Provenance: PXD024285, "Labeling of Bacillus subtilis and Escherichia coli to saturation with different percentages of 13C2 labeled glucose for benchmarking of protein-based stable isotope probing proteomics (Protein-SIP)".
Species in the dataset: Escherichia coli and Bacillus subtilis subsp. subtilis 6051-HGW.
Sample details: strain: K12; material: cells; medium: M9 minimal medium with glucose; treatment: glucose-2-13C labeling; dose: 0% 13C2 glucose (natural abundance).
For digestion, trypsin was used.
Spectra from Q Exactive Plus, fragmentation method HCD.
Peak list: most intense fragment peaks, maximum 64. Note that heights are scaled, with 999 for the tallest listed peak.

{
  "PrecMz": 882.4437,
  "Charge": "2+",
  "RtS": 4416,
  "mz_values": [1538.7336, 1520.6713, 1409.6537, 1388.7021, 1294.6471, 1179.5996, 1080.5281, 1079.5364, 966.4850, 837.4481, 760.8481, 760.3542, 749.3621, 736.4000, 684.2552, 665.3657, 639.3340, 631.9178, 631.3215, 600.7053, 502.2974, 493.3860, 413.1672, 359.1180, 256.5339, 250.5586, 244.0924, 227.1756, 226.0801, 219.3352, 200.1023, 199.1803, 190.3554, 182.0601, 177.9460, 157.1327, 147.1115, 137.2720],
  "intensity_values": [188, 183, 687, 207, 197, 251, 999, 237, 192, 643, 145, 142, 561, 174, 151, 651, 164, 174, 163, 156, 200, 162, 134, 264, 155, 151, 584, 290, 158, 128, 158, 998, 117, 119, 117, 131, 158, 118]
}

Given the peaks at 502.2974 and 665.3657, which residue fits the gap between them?
The spacing of 163.0683 matches tyrosine (Y), whose residue mass is 163.0633.

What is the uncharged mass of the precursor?
That works out to 1762.873 Da: (m/z − 1.00728) × 2.

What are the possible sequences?
- LIQDDVNETAYNQIK, probability 0.99

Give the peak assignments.
147.1115 is y1+, 199.1803 is a2+, 227.1756 is b2+, 244.0924 is int QD, 359.1180 is int QDD, 502.2974 is y4+, 665.3657 is y5+, 736.4000 is y6+, 760.3542 is y13-H2O++, 760.8481 is y13-NH3++, 837.4481 is y7+, 966.4850 is y8+, 1080.5281 is y9+, 1179.5996 is y10+, 1409.6537 is y12+, 1520.6713 is y13-NH3+

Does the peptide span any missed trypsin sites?
None present.

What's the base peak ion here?
m/z 1080.5281 corresponds to y9+, i.e. the last 9 residues (NETAYNQIK), charge 1+.

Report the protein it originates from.
Ethanolamine ammonia-lyase large subunit (eutB, P0AEJ7, Escherichia coli), residues 75 to 89.

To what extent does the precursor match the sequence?
That is an error of -0.5 ppm, since the calculated m/z is 882.4441.